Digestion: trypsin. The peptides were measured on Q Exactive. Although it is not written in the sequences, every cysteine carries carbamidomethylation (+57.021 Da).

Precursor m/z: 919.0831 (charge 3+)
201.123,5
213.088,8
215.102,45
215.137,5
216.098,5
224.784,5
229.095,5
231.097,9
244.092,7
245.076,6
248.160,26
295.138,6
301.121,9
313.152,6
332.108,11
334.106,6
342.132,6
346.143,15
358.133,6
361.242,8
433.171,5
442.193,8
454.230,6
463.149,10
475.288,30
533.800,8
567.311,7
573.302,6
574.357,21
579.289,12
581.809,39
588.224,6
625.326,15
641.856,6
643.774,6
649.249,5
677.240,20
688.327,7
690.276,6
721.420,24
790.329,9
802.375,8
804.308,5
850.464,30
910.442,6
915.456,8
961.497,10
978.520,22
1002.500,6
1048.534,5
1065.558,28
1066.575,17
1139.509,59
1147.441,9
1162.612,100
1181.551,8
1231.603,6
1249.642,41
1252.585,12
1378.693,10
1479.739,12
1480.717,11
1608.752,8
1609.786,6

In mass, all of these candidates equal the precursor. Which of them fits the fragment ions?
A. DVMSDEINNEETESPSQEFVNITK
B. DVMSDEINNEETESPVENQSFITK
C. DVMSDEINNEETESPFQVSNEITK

DVMSDEINNEETESPSQEFVNITK, labeled A. b and y ions with a match: 21 for A, 16 for B and 16 for C.

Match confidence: firm
Peak annotations:
248.160  y2
361.242  y3
475.288  y4
574.357  y5
721.420  y6
850.464  y7
978.520  y8
1065.558  y9
1162.612  y10
581.809  y10^2
1249.642  y11
625.326  y11^2
1378.693  y12
1479.739  y13
1608.752  y14
215.102  b2
346.143  b3
433.171  b4
677.240  b6
790.329  b7
1147.441  b10
961.497  y8-NH3
1048.534  y9-NH3
573.302  y10-NH3^2
649.249  a6
213.088  ET-H2O internal
215.137  IT internal
216.098  SQ internal
229.095  NN internal
231.097  ET internal
244.092  NE internal
245.076  DE internal
295.138  PSQ-H2O internal
313.152  PSQ internal
332.108  SDE internal
334.106  MSD internal
358.133  NNE internal
442.193  PSQE internal
463.149  MSDE internal
688.327  PSQEFV internal